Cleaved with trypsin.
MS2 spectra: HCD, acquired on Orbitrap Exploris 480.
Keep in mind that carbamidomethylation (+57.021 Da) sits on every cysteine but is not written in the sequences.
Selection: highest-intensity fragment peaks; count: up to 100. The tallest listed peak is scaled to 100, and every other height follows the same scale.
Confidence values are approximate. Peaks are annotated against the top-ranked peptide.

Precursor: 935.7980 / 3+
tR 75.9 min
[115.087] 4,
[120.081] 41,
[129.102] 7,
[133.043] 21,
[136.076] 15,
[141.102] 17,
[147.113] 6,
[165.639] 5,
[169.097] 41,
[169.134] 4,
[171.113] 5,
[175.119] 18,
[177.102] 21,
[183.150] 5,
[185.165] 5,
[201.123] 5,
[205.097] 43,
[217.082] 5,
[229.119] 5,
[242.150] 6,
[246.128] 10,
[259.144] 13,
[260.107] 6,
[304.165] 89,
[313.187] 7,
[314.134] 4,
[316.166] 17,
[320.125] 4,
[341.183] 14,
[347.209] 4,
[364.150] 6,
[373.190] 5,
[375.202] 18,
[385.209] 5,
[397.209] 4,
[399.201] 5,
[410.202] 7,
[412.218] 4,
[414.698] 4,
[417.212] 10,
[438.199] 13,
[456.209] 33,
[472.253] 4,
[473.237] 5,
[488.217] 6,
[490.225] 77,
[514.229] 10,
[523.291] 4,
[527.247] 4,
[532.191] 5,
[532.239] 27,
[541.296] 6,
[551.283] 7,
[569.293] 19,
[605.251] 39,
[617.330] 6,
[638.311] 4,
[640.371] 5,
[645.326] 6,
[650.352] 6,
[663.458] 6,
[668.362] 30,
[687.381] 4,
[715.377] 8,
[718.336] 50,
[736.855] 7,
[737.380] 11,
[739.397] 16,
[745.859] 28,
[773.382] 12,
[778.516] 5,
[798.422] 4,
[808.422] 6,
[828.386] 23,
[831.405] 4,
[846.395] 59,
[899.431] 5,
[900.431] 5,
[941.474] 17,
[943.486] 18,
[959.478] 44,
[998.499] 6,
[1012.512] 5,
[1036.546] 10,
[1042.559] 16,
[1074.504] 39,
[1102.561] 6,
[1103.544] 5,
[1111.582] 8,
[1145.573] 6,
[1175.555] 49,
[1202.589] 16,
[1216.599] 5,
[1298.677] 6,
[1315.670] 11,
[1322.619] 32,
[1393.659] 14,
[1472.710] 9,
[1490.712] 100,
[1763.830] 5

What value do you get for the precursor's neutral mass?
The neutral mass is 2804.372 Da, from (m/z − 1.00728) × 3.

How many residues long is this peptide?
The peptide is 26 residues long.

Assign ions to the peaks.
y1 (175.12), y4 (490.23), y5 (605.25), y6 (718.34), y7 (846.40), y8 (959.48), y9 (1074.50), y10 (1175.56), y11 (1322.62), y12 (1393.66), y13 (1490.71), y13++ (745.86), y15 (1763.83), b2 (205.10), b3 (304.17), b4 (375.20), b5 (472.25), b8 (715.38), b10 (943.49), b11 (1042.56), b12 (1202.59), b13 (1315.67), y7-H2O (828.39), y7-H2O++ (414.70), y8-H2O (941.47), y13-H2O (1472.71), y13-H2O++ (736.86), a2 (177.10), a4 (347.21), a8 (687.38), AP-CO internal (141.10), AP internal (169.10), VA internal (171.11), DL-CO internal (201.12), TD internal (217.08), DL internal (229.12), IQ internal (242.15), VC internal (260.11), PAF internal (316.17), PSGV internal (341.18), FTD internal (364.15), LVC internal (373.19), GVDL internal (385.21), PAFT internal (417.21), PSGVD internal (456.21), DLVC internal (488.22), PAFTD internal (532.24), PSGVDL internal (569.29), PAFTDI internal (645.33), immonium F (120.08), immonium C(cam) (133.04)

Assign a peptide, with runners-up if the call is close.
  GFVAPSGVDLVCIPAFTDIQIDGEER (0.99)

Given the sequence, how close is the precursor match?
Taking 935.7970 as the calculated m/z, the error equals +1.1 ppm.

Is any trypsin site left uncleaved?
Missed sites: 0.

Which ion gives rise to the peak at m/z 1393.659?
The peak at m/z 1393.659 is assigned to y12, which represents the last 12 residues (AFTDIQIDGEER), charge 1+.

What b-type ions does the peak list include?
b2, b3, b4, b5, b8, b10, b11, b12 and b13.